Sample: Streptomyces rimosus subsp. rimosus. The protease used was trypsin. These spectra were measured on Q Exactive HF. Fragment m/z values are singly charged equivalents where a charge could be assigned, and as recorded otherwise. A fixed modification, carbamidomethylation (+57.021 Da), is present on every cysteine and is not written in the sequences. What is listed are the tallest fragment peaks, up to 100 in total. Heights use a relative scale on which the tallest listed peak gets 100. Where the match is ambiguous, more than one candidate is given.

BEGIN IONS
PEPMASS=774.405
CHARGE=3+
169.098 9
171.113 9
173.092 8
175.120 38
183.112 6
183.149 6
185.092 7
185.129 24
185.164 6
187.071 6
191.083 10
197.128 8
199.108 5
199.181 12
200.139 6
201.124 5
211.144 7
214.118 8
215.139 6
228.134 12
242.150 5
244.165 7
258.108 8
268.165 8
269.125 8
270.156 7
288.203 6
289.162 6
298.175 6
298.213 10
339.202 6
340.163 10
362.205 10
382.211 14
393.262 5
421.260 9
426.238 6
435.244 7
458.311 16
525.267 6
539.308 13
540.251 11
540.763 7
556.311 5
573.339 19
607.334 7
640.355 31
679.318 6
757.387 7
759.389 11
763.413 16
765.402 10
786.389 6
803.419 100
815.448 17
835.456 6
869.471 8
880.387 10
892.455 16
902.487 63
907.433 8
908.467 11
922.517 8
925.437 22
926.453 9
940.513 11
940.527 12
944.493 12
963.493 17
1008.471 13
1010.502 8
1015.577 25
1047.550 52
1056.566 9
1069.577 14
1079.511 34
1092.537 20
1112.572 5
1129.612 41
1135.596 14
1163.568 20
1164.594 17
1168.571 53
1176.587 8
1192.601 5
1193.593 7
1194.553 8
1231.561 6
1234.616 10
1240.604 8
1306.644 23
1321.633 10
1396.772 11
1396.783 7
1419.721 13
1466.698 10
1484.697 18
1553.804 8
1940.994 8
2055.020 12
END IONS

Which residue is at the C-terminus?
Arginine, symbol R.

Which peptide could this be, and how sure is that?
LLGHWGTCPGLNLVYTHLNR, 0.99

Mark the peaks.
y1 175.120; y2 289.162; y4 539.308; y4++ 270.156; y5 640.355; y6 803.419; y7 902.487; y8 1015.577; y9 1129.612; y12 1396.772; b4 421.260; b5 607.334; b7 765.402; b8 925.437; b10 1079.511; b11 1192.601; b12 1306.644; b13 1419.721; y6-NH3 786.389; y9-H2O++ 556.311; y17-H2O++ 1010.502; b8-H2O 907.433; a2 199.181; a4 393.262; a11 1164.594; int. PGL 268.165; int. PGLN 382.211

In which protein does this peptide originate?
Probable phosphoketolase (xfp, A0ABY3YVD1), residues 51 to 70.

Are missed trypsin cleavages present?
Zero.

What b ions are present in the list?
b4, b5, b7, b8, b10, b11, b12 and b13.